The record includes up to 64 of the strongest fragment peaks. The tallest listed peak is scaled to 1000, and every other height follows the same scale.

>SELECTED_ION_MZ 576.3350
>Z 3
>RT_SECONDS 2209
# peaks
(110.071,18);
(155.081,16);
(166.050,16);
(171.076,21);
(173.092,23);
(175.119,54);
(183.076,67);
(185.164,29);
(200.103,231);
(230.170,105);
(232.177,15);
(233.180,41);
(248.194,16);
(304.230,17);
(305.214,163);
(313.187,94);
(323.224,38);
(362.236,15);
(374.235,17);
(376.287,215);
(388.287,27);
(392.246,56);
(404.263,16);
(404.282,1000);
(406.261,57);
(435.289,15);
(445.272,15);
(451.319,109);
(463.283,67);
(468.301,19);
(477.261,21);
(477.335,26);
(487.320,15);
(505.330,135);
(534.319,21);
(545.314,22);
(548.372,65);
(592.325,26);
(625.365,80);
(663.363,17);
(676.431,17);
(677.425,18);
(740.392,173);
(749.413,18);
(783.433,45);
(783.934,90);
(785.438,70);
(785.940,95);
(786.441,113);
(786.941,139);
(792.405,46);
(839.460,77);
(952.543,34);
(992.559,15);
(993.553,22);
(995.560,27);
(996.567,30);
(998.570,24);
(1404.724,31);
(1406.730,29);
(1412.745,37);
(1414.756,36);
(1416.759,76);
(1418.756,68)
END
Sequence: [TMTpro]-SAEAELQSK[TMTpro]R
Match probability: 0.90
Modified residues: a TMTpro tag on the N-terminus and a TMTpro tag on K9
Chemical formula: C61[13C]14H129N17[15N]4O24
Theoretical neutral mass: 1725.9870 Da
Error: -2.2 ppm
Backbone bonds with an ion: 6 of 9
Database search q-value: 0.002
From protein: Plectin (PLEC, Q15149)
Fragment ions: 175.119 = y1+ | 305.214 = whole tag | 392.246 = b1+ | 435.289 = a2+ | 445.272 = b2-H2O+ | 463.283 = b2+ | 468.301 = y5++ | 592.325 = b3+ | 663.363 = b4+ | 677.425 = y3-NH3+ | 792.405 = b5+

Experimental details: Organism(s): Homo sapiens. The proteins were cleaved with trypsin. Instrument and fragmentation method: Orbitrap Exploris 480, HCD.